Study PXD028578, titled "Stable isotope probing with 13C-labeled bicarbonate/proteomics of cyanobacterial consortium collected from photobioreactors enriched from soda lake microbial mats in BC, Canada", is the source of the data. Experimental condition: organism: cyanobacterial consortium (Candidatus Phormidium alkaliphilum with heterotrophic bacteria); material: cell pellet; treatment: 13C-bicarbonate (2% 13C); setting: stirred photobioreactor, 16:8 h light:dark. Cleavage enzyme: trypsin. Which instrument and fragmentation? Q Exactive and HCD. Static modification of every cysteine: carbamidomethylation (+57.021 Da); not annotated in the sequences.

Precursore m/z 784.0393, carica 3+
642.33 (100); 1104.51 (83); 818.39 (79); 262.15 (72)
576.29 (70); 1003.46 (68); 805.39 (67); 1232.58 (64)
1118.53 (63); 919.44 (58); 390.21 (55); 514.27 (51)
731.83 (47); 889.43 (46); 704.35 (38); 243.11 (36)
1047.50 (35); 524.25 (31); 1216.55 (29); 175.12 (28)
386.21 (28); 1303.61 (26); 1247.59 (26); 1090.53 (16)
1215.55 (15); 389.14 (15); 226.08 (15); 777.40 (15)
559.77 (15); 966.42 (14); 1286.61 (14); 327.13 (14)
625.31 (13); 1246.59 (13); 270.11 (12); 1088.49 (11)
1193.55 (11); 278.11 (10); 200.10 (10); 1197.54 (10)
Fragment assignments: 175.12: y(1) | 262.15: y(2) | 390.21: y(3) | 576.29: y(4) | 704.35: y(5) | 818.39: y(6) | 889.43: y(7) | 1003.46: y(8) | 1104.51: y(9) | 1232.58: y(10) | 1303.61: y(11) | 386.21: b(3) | 514.27: b(4) | 642.33: b(5) | 805.39: b(6) | 919.44: b(7) | 1047.50: b(8) | 524.25: b(8)++ | 1118.53: b(9) | 559.77: b(9)++ | 1246.59: b(10) | 1088.49: b(18)++ | 1215.55: y(10)-NH3 | 625.31: b(5)-NH3 | 777.40: a(6) | 1090.53: a(9) | 200.10: QA internal | 243.11: NQ internal | 278.11: YN internal
ID: RTQQQYNQAQTNANQWQSR, very strong
PTMs: none; Precursor error: +0.1 ppm; Backbone bonds with an ion: 16 of 18; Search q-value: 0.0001; Observed mass: 2349.096 Da; Order not fixed by the main ion series: R1-Q3